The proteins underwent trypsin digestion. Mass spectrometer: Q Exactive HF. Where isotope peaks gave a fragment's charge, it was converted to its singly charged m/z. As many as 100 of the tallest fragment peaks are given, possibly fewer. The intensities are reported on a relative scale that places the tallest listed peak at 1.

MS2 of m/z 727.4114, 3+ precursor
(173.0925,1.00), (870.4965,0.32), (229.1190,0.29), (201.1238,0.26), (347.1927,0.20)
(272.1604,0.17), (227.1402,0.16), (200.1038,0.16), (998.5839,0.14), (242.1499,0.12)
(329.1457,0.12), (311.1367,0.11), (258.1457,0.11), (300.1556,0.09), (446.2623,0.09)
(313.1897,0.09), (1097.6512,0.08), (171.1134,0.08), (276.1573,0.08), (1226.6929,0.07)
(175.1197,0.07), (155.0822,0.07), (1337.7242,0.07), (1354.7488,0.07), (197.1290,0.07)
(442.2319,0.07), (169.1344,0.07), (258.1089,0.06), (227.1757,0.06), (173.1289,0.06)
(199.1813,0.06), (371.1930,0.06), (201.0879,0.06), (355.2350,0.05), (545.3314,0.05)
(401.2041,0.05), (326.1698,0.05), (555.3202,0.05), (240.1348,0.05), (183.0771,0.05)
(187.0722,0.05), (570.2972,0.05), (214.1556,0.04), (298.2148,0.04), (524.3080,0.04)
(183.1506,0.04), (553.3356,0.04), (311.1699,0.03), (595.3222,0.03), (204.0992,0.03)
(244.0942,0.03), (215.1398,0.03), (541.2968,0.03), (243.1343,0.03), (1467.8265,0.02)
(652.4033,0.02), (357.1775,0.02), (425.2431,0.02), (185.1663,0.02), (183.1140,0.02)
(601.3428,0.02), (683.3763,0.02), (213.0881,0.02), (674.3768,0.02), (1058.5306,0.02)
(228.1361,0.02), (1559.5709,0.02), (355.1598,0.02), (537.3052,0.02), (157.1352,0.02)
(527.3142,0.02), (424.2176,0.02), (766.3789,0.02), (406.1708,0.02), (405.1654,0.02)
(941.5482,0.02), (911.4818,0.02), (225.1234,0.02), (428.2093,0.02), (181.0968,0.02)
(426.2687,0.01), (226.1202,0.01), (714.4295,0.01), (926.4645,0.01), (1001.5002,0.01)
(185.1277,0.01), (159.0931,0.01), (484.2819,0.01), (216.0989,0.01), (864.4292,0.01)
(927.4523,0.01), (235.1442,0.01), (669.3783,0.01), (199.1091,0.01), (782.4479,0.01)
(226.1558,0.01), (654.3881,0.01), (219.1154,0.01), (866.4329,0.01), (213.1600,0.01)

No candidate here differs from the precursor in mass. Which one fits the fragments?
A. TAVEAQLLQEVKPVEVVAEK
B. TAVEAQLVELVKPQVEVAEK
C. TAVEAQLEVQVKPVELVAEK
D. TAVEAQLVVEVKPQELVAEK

Select A (TAVEAQLLQEVKPVEVVAEK). The matched b and y ions number 14 for A, 8 for B, 7 for C and 7 for D.

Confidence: 99%
Fragment ions: 276.1573 [y2], 347.1927 [y3], 446.2623 [y4], 545.3314 [y5], 674.3768 [y6], 870.4965 [y8], 998.5839 [y9], 1097.6512 [y10], 1226.6929 [y11], 1354.7488 [y12], 1467.8265 [y13], 173.0925 [b2], 272.1604 [b3], 401.2041 [b4], 258.1457 [y2-H2O], 527.3142 [y5-H2O], 1337.7242 [y12-NH3], 669.3783 [y12-NH3²⁺], 782.4479 [y14-NH3²⁺], 155.0822 [b2-H2O], 169.1344 [int PV-CO], 171.1134 [int AV], 183.0771 [int EA-H2O], 197.1290 [int PV], 199.1813 [int LL-CO], 200.1038 [int AQ], 201.0879 [int EA], 201.1238 [int VE-CO], 214.1556 [int QL-CO], 226.1558 [int KP], 227.1757 [int LL], 229.1190 [int VE], 242.1499 [int QL], 258.1089 [int QE], 300.1556 [int AVE], 311.1367 [int EAQ-H2O], 313.1897 [int AQL], 326.1698 [int PVE], 329.1457 [int EAQ], 355.2350 [int QLL], 357.1775 [int QEV], 371.1930 [int LQE], 425.2431 [int PVEV], 426.2687 [int AQLL], 442.2319 [int EAQL], 524.3080 [int PVEVV]